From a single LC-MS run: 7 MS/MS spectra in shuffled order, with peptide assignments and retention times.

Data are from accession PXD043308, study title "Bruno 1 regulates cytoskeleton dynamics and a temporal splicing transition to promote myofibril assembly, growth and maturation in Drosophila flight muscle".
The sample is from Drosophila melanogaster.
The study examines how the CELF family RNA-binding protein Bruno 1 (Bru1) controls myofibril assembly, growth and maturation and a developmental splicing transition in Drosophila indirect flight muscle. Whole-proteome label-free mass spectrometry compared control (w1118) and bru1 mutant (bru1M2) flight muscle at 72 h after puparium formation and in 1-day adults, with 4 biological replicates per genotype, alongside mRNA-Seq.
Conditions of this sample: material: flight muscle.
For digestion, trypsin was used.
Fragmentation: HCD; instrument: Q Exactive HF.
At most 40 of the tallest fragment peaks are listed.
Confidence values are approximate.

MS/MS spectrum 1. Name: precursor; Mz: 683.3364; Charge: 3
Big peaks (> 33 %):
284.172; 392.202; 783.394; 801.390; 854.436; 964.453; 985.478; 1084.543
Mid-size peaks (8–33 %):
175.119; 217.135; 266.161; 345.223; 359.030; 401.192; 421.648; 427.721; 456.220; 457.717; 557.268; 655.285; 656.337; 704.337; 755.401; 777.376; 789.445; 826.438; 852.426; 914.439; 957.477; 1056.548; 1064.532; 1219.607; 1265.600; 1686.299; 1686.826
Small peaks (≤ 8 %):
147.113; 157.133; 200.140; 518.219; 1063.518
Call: RDEPSVVAMVYPFTGDHK
Assignment confidence: 99%
Runners-up: -
Marked peaks: 147.11 [y1], 266.16 [y2-18], 284.17 [y2], 392.20 [b7^2+], 427.72 [b8^2+], 456.22 [y4], 557.27 [y5], 655.29 [int PFTGDH], 704.34 [y6], 755.40 [a7], 783.39 [b7], 801.39 [y7], 826.44 [a8], 854.44 [b8], 957.48 [a9], 964.45 [y8], 985.48 [b9], 1056.55 [a10], 1063.52 [y9], 1084.54 [b10], 1265.60 [y11]
Retention time: 60.2 min

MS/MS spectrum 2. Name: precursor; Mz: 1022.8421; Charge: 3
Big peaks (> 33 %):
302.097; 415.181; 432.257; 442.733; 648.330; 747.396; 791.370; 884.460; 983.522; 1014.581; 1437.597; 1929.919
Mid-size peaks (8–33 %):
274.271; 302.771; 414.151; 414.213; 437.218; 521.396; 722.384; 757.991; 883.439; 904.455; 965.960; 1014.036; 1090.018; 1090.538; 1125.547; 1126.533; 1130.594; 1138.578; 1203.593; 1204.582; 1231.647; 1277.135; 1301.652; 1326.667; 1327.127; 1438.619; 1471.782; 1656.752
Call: DGEIVFGVAHIYASFNDTFVHVTDLSGR
Assignment confidence: 99%
Runners-up: -
Marked peaks: 302.10 [b3], 414.21 [int HIY], 415.18 [b4], 432.26 [y4], 442.73 [y8^2+], 648.33 [y6], 747.40 [y7], 883.44 [y16^2+], 884.46 [y8], 983.52 [y9], 1090.02 [y19^2+], 1125.55 [y20^2+], 1130.59 [y10], 1138.58 [b11], 1203.59 [y22^2+], 1231.65 [y11], 1277.14 [y23^2+], 1301.65 [b12], 1326.67 [y24^2+]
Retention time: 85.9 min

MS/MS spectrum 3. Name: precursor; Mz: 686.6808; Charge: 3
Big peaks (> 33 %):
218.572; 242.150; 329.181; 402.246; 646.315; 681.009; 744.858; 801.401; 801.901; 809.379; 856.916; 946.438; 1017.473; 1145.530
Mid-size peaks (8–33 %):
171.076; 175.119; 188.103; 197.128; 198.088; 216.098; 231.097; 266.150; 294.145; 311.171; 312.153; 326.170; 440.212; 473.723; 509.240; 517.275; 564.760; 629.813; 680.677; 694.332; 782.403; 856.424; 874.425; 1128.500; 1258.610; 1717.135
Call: QSLQLTELQAHYEDVQR
Assignment confidence: 99%
Runners-up: -
Marked peaks: 175.12 [y1], 188.10 [a2], 198.09 [b2-18], 216.10 [b2], 231.10 [int TE], 242.15 [int LQ], 311.17 [b3-18], 312.15 [b3-17], 329.18 [b3], 402.25 [y3], 440.21 [b4-17], 473.72 [y7^2+], 509.24 [y8^2+], 517.28 [y4], 564.76 [y9-17^2+], 629.81 [y10^2+], 646.32 [y5], 680.68 [prec-18^3+], 681.01 [prec-17^3+], 694.33 [y11^2+], 744.86 [y12^2+], 782.40 [b7-18], 801.40 [y13^2+], 801.90 [y13^2+ iso1], 809.38 [y6], 856.42 [y14-18^2+], 856.92 [y14-17^2+], 946.44 [y7], 1017.47 [y8], 1128.50 [y9-17], 1145.53 [y9], 1258.61 [y10]
Retention time: 55.4 min

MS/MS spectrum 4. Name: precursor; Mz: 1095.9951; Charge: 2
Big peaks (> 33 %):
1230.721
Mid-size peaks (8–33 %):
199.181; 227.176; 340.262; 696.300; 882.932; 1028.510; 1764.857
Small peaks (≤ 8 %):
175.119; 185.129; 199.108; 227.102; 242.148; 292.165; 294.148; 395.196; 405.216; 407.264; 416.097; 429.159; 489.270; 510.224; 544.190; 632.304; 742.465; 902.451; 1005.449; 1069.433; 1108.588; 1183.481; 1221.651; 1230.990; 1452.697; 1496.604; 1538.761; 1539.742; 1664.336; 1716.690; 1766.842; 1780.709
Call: LLLAGYDDFNC[Carbamidomethyl]NVWDTM[Oxidation]K
Assignment confidence: 99%
Runners-up: -
Marked peaks: 199.18 [a2], 227.18 [b2], 242.15 [int LAG], 294.15 [y2], 340.26 [b3], 395.20 [y3], 405.22 [int LAGY], 510.22 [y4], 632.30 [y5-64], 696.30 [y5], 1005.45 [y8-64], 1069.43 [y8], 1183.48 [y9], 1496.60 [y12-64], 1716.69 [y14-64], 1780.71 [y14]
Retention time: 70.0 min

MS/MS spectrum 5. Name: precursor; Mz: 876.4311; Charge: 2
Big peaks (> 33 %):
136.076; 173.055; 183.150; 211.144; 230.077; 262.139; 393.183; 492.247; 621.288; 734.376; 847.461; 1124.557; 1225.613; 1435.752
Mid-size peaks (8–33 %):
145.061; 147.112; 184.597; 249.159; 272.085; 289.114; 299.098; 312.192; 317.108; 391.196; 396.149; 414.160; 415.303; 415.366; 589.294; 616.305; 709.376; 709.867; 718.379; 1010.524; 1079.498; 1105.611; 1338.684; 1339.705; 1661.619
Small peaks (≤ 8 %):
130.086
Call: DGGSPITNYIIEVMDK
Assignment confidence: 99%
Runners-up: -
Marked peaks: 130.09 [y1-17], 136.08 [imm. Y], 145.06 [a2], 147.11 [y1], 173.06 [b2], 183.15 [int PI-28], 211.14 [int PI], 230.08 [b3], 262.14 [y2], 289.11 [a4], 299.10 [b4-18], 312.19 [int PIT], 317.11 [b4], 391.20 [int NYI], 393.18 [y3], 396.15 [b5-18], 414.16 [b5], 492.25 [y4], 589.29 [int PITNY], 621.29 [y5], 709.38 [y12-18^2+], 709.87 [y12-17^2+], 718.38 [y12^2+], 734.38 [y6], 847.46 [y7], 1010.52 [y8], 1124.56 [y9], 1225.61 [y10], 1338.68 [y11], 1435.75 [y12]
Retention time: 81.3 min

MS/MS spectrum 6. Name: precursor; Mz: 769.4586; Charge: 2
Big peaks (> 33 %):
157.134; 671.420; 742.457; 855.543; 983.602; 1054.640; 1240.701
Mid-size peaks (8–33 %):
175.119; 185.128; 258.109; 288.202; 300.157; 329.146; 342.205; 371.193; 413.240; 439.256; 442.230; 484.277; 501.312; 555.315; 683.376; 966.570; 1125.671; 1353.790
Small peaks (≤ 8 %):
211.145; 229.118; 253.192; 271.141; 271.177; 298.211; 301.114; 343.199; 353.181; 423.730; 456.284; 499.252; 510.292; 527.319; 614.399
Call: ALLDAAQIAGLNVLR
Assignment confidence: 99%
Runners-up: -
Marked peaks: 157.13 [a2], 175.12 [y1], 185.13 [b2], 229.12 [int LD], 258.11 [int DAA], 271.14 [int AAQ], 271.18 [y2-17], 288.20 [y2], 298.21 [b3], 300.16 [int LDA], 342.21 [int LLD], 371.19 [int LDAA], 413.24 [b4], 456.28 [a5], 484.28 [b5], 501.31 [y4], 527.32 [a6], 555.32 [b6], 614.40 [y5], 671.42 [y6], 683.38 [b7], 742.46 [y7], 855.54 [y8], 966.57 [y9-17], 983.60 [y9], 1054.64 [y10], 1125.67 [y11], 1240.70 [y12], 1353.79 [y13]
Retention time: 72.0 min

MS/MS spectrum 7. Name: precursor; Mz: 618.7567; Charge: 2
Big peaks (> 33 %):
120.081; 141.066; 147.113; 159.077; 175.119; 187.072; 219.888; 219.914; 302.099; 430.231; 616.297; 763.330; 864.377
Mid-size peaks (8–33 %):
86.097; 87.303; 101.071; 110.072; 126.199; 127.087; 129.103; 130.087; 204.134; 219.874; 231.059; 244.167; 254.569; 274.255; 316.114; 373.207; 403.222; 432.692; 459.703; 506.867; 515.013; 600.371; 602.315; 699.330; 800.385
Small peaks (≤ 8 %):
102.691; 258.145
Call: ADDATM[Oxidation]GEGPEK
Assignment confidence: 99%
Runners-up: -
Marked peaks: 129.10 [y1-18], 130.09 [y1-17], 147.11 [y1], 159.08 [a2], 187.07 [b2], 258.15 [y2-18], 302.10 [b3], 373.21 [y3], 430.23 [y4], 432.69 [y8^2+], 459.70 [y9-17^2+], 616.30 [y6], 699.33 [y7-64], 763.33 [y7], 800.39 [y8-64], 864.38 [y8]
Retention time: 19.6 min